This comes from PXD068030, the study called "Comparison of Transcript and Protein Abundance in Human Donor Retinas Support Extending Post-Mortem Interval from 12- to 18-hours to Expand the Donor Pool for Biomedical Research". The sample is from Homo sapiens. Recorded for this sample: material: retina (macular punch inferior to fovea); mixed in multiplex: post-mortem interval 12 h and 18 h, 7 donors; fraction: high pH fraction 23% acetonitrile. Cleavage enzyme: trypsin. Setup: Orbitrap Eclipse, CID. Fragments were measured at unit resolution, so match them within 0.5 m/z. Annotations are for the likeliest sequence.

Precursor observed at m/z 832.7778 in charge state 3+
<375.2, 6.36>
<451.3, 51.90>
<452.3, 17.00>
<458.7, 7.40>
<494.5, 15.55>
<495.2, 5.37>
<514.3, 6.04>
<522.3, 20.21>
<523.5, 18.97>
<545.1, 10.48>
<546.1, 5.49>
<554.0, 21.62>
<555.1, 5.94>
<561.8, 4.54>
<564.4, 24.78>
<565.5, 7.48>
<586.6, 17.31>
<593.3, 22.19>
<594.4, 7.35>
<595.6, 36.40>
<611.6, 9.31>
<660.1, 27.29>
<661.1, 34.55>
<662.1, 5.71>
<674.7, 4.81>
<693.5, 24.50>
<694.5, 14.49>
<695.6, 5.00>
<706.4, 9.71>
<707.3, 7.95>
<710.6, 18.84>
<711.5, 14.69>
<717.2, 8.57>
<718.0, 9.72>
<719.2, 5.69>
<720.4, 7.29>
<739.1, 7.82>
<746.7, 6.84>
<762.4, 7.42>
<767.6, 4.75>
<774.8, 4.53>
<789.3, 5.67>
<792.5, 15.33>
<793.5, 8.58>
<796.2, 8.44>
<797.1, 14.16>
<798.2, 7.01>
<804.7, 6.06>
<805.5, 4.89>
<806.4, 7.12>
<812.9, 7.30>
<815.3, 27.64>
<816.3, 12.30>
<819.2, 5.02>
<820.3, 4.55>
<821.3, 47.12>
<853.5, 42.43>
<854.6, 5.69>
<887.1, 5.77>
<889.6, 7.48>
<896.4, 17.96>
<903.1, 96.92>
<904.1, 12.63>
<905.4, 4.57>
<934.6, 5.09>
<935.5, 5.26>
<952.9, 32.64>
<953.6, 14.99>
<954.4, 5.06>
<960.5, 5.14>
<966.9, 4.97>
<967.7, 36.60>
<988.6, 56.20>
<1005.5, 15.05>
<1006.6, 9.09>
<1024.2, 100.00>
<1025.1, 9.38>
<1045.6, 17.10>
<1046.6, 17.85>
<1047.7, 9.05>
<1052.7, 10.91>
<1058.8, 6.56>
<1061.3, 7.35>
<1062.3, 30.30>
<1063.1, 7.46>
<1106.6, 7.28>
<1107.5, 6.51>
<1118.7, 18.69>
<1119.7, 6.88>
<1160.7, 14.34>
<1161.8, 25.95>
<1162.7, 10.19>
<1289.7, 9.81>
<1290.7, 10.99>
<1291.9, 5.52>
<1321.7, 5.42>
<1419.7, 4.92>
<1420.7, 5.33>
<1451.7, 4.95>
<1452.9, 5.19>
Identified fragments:
mz,ion
375.2,y3
522.3,y4
593.3,y5
594.4,y5 13C
660.1,b10-H2O^2
706.4,y6
762.4,b4
815.3,b5-H2O
816.3,b5-H2O 13C
896.4,b14^2
934.6,b6
952.9,b15^2
1005.5,b7
1006.6,b7 13C
1045.6,y9
1052.7,b17-H2O^2
1106.6,b8
1160.7,y10
1161.8,b19^2
1289.7,y11
1451.7,b11
1452.9,b11 13C
Leading candidate: [+304.2071]-LQDTATATTEDPELLAFLSR [almost certain, 99%]
Modified residues: a TMTpro tag on the N-terminus; Molecular formula: C103[13C]7H179N25[15N]2O38; Calculated mass: 2495.3080 Da; Share of listed intensity explained: 21%; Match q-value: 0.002; Protein match: GDP-fucose protein O-fucosyltransferase 4 (FUT11, Q495W5); Location: 254-273; Measured neutral mass: 2495.312 Da; Residues the ladder does not order: L1-T4, A5-T6, P12-L14, L18-S19